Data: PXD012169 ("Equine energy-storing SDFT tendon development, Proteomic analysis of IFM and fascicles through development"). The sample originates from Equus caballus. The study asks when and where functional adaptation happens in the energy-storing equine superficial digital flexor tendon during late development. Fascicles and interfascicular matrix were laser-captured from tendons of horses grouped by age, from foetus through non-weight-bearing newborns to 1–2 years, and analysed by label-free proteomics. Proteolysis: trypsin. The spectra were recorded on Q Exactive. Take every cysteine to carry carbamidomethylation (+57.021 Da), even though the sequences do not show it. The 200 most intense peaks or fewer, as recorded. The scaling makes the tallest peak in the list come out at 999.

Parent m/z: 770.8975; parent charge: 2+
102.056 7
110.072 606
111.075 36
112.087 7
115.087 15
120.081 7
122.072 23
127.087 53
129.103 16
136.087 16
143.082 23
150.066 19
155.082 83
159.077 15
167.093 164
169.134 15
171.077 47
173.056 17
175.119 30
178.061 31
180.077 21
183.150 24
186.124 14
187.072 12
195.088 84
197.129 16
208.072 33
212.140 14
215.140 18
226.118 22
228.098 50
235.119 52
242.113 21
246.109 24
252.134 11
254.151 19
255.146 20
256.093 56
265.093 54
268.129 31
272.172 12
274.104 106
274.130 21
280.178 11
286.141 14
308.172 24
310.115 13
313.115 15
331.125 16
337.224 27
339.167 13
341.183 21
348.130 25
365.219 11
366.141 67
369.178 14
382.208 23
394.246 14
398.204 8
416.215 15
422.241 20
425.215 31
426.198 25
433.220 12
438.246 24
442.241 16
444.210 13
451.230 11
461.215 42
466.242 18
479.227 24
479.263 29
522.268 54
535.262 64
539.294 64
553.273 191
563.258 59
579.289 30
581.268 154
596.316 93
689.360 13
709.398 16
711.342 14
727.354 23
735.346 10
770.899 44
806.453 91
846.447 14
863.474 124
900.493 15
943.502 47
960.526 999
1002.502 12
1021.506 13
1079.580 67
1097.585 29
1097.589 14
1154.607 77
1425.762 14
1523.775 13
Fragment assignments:
110.072 immonium H
111.075 immonium H M+1
112.087 immonium R-NH3
127.087 internal-PG-CO
143.082 internal-P[Oxidation]G-CO
155.082 internal-PG
159.077 internal-GT
167.093 internal-GH-CO
171.077 internal-P[Oxidation]G
173.056 b2
175.119 y1
195.088 internal-GH
197.129 internal-TL-H2O
215.140 internal-TL
235.119 internal-HP
246.109 a3
252.134 internal-PGP
255.146 y2-NH3
256.093 b3-H2O
268.129 internal-GPP[Oxidation]
272.172 y2
274.104 b3
308.172 internal-LGH
365.219 internal-PGPI
369.178 b4-H2O
416.215 a5
422.241 internal-PGPIG
425.215 y4-NH3
426.198 b5-H2O
442.241 y4
444.210 b5
522.268 y5-NH3
539.294 y5
553.273 a6
563.258 b6-H2O
579.289 y6-NH3
581.268 b6
596.316 y6
709.398 y7
735.346 b8
770.899 parent 2+
806.453 y8
846.447 y9-NH3
863.474 y9
943.502 y10-NH3
960.526 y10
1002.502 b11
1097.585 y11
1154.607 y12
1425.762 y15
Best match: DGTLGHPGPIGPP[Oxidation]GPR, probability 75%
Neutral mass: 1539.780 Da